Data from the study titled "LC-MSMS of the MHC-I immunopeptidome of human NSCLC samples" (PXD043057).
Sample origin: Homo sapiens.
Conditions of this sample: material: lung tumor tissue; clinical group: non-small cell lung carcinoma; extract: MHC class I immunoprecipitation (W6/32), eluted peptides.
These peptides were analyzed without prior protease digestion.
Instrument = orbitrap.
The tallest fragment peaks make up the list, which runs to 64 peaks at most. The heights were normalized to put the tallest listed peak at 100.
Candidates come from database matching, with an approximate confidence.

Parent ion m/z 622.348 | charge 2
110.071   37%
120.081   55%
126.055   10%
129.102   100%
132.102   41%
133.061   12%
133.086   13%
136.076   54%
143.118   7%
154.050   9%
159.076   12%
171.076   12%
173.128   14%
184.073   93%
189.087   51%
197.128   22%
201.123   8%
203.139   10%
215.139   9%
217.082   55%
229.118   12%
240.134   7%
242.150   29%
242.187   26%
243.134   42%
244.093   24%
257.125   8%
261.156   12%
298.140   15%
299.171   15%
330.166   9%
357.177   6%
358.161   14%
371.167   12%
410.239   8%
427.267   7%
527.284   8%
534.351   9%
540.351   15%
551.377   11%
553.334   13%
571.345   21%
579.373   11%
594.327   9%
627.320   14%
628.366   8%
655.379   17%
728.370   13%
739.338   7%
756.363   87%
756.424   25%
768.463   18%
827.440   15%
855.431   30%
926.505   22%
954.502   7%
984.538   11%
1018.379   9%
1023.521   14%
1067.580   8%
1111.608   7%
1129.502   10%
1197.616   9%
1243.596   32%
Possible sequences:
1. SELKIGQIDQL, 99%
Molecular formula: C54H94N14O19
Calculated mass: 1242.6820 Da
Cleavages seen: 7 of 10
From protein: ATP-dependent zinc metalloprotease YME1L1 (YME1L1, Q96TA2)
Residues: 124-134
Organism: Homo sapiens
Observed mass: 1242.681 Da
Residues whose order the peaks leave open: S1-E2, K4-I5, I8-D9
Explained peaks: 217.082 b2 | 189.087 a2 | 243.134 y2-NH3 | 132.102 y1 | 242.150 y2-H2O | 756.424 b7 | 571.345 b5 | 299.171 int(IGQ) | 358.161 y3-NH3 | 553.334 b5-H2O | 984.538 b9 | 330.166 b3 | 628.366 b6 | 427.267 int(KIGQ) | 357.177 y3-H2O